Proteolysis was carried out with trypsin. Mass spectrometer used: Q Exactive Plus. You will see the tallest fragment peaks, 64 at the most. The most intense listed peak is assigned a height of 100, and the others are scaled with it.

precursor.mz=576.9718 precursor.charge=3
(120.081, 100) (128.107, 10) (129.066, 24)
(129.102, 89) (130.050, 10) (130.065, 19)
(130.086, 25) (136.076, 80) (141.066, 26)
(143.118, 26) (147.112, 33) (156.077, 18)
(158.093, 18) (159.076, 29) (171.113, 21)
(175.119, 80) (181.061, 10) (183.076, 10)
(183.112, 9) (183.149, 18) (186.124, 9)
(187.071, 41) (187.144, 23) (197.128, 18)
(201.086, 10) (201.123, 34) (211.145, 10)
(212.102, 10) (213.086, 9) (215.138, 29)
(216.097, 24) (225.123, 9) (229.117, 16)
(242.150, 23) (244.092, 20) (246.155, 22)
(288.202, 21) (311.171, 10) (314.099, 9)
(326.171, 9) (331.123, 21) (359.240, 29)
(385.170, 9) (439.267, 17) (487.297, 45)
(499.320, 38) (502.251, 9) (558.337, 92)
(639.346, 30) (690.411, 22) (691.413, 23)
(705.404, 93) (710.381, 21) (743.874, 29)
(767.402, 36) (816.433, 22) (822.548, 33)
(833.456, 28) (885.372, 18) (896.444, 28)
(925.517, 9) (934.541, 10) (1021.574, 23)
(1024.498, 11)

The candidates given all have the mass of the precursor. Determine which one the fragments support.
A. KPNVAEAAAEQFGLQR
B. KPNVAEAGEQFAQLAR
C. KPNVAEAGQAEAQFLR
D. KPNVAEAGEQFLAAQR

Best fit: B
The b and y ions that match come to 4 for A, 13 for B, 6 for C and 10 for D.

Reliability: 0.99
Labelled peaks: F immonium 120.081, y6 705.404, y5 558.337, y1 175.119, y4 487.297, internal GE 187.071, b8 767.402, b6 639.346, internal GE-CO 159.076, y14-NH3++ 743.874, y3 359.240, y7 833.456, b9 896.444, internal VA-CO 143.118, internal AG 129.066, internal QL 242.150, y7-NH3 816.433, y2 246.155, b7 710.381, internal VA 171.113, y1-NH3 158.093, b4 439.267, b10 1024.498, b6-H2O++ 311.171, internal PN 212.102, internal AE 201.086, internal AE-H2O 183.076